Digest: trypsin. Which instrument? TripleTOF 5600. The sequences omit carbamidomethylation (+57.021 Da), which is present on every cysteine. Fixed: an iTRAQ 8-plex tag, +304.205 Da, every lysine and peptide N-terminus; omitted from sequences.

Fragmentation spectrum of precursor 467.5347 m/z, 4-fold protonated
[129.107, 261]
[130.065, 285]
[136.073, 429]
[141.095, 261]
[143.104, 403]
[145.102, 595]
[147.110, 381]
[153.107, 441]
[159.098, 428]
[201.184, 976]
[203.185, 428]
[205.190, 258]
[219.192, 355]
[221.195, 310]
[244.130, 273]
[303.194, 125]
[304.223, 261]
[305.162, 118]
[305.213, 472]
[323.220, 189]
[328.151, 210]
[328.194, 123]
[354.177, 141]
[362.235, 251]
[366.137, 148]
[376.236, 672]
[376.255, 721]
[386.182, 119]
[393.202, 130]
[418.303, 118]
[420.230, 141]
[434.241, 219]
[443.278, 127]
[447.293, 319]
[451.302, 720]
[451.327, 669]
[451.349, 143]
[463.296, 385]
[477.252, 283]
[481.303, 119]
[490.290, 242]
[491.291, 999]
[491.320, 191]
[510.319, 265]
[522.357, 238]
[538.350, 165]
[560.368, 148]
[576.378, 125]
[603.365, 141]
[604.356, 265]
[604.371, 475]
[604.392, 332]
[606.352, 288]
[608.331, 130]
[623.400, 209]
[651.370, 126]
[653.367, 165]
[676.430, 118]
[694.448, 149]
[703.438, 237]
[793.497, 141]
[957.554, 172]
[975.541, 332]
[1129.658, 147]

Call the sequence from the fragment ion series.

Precursor neutral mass is 1866.110 Da (m/z 467.5347, charge state 4+).

y ladder, read from the C-terminal end, beginning with water plus a proton (19.018):
y1 451.327: +432.309 = K(+304.21)
y2 522.357: +71.030 = A
y3 623.400: +101.043 = T
y4 694.448: +71.048 = A
y5 793.497: +99.049 = V
From the last y ion to the whole peptide (MH+): 1073.62 = a gap of unknown composition

The b series is read from the N-terminus and starts from a proton (1.007):
b1 491.291: +490.284 = W with the terminal +304.21
b2 604.371: +113.080 = L/I
b3 703.438: +99.067 = V
b? 975.541: +272.103 = a gap of unknown composition

Across the two ladders, b 975.541 to the complement of y 793.497: 99.09 = V

Sequence with mass gaps: WLV{272.103}VVATAK. Any L could be I.

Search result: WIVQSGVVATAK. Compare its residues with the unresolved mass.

The gap of 272.103 is QSG, calculated 272.112.
Peptide mass: 1866.119 Da (calculated).

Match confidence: very high
Peak annotations:
  244.130 int(SGV)
  303.194 y3-H2O++
  305.213 cleaved tag
  451.327 y1
  463.296 prec-NH3++++
  491.291 b1
  510.319 y8-NH3++
  522.357 y2
  576.378 a2
  604.371 b2
  623.400 y3
  676.430 y4-H2O
  694.448 y4
  703.438 b3
  793.497 y5
  957.554 b6-H2O
  975.541 b6